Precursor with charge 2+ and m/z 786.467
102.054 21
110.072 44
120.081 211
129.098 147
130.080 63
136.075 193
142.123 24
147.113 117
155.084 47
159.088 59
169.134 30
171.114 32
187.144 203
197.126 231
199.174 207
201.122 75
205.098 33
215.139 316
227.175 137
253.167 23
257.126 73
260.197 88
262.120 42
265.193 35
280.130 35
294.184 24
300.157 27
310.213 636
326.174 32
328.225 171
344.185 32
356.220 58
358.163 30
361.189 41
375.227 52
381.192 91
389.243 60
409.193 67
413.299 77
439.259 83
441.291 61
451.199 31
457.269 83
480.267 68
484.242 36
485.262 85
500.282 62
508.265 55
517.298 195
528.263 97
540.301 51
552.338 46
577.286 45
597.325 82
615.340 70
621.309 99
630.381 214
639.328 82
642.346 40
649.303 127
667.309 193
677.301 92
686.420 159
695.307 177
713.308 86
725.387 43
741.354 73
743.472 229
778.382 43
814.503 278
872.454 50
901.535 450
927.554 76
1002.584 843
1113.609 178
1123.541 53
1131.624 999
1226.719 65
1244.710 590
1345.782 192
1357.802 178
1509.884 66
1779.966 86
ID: LTLLETSALIQELK
Confidence: 99%
Elemental formula: C71H126N16O23; Explained intensity: 59%; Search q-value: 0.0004; Measured neutral mass: 1570.919 Da
Ions assigned:
* 102.054 = imm. E
* 147.113 = y1
* 187.144 = a2
* 197.126 = b2-H2O
* 215.139 = b2
* 227.175 = int. LL
* 260.197 = y2
* 310.213 = b3-H2O
* 328.225 = b3
* 356.220 = int. LLE
* 389.243 = y3
* 457.269 = int. TLLE
* 517.298 = y4
* 552.338 = b5-H2O
* 630.381 = y5
* 743.472 = y6
* 814.503 = y7
* 901.535 = y8
* 1002.584 = y9
* 1113.609 = y10-H2O
* 1131.624 = y10
* 1244.710 = y11
* 1357.802 = y12

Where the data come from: Peptides were generated by digestion with trypsin.